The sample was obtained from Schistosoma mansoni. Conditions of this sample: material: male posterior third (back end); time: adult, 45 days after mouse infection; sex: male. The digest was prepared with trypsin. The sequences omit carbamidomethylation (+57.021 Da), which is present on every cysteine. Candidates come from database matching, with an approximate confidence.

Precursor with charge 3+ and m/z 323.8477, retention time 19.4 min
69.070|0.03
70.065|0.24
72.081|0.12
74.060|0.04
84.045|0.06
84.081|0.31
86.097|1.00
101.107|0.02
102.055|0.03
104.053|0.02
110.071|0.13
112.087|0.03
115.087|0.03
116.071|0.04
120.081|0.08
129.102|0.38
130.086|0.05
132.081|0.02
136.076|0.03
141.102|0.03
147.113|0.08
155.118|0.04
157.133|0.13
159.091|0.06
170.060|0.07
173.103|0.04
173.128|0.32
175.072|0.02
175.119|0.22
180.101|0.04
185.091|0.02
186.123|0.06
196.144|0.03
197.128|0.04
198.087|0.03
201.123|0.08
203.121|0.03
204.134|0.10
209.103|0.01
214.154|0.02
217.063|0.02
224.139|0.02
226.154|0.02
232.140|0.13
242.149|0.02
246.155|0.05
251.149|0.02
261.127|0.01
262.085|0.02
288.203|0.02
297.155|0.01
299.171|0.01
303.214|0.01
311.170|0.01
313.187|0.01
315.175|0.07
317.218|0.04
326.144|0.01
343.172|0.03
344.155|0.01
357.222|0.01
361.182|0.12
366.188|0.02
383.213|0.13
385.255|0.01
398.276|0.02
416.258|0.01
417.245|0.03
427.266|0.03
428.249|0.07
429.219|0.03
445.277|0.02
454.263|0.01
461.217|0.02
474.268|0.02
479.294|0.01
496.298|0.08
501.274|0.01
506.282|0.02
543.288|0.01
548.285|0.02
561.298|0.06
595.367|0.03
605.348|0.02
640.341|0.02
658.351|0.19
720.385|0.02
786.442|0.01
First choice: LM[Oxidation]NVIHAR [confident, 99%]
Molecular formula: C41H72N14O11S | Calculated mass: 968.5226 Da | Precursor mass error: -1.3 ppm | Backbone bonds with an ion: 6 of 7 | Precursor neutral mass: 968.521 Da
Marked peaks: Imm-V (72.081); Imm-L/I (86.097); Imm-M (104.053); Imm-H (110.071); Imm-R-NH3 (112.087); y1 (175.119); b2-CH4SO (197.128); y2 (246.155); b2 (261.127); b3-CH4SO (311.170); y3-NH3 (366.188); y3 (383.213); y4 (496.298); y5 (595.367)